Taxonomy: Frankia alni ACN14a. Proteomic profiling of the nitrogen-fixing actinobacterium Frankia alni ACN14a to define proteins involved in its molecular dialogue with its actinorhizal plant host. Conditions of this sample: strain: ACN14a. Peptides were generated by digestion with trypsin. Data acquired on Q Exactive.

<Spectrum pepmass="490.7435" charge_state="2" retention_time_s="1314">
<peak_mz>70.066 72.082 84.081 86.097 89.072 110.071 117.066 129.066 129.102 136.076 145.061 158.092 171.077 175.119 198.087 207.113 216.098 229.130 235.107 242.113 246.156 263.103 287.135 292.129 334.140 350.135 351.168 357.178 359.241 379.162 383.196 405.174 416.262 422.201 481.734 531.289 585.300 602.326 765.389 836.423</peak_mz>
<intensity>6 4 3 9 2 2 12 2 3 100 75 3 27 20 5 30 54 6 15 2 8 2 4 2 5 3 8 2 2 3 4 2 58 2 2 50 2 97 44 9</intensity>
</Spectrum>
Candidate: SGAYADGIAR
Probability correct: 99%
Other candidates: none found
Modifications: none
Chemical formula: C41H65N13O15
Error: +0.1 ppm
Explained intensity: 91%
Cleavages seen: 8 of 9
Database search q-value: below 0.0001
Species: Frankia alni
Order taken from the database: S1-G2
Peak annotations: immonium L/I = 86.097 | a2 = 117.066 | GA internal = 129.066 | immonium Y = 136.076 | b2 = 145.061 | y1-NH3 = 158.092 | y1 = 175.119 | b3-H2O = 198.087 | AY-CO internal = 207.113 | b3 = 216.098 | y2-NH3 = 229.130 | AY internal = 235.107 | y2 = 246.156 | GAY internal = 292.129 | YAD internal = 350.135 | a4 = 351.168 | ADGI internal = 357.178 | y3 = 359.241 | b4 = 379.162 | y7++ = 383.196 | y4 = 416.262 | parent-H2O++ = 481.734 | y5 = 531.289 | y6-NH3 = 585.300 | y6 = 602.326 | y7 = 765.389 | y8 = 836.423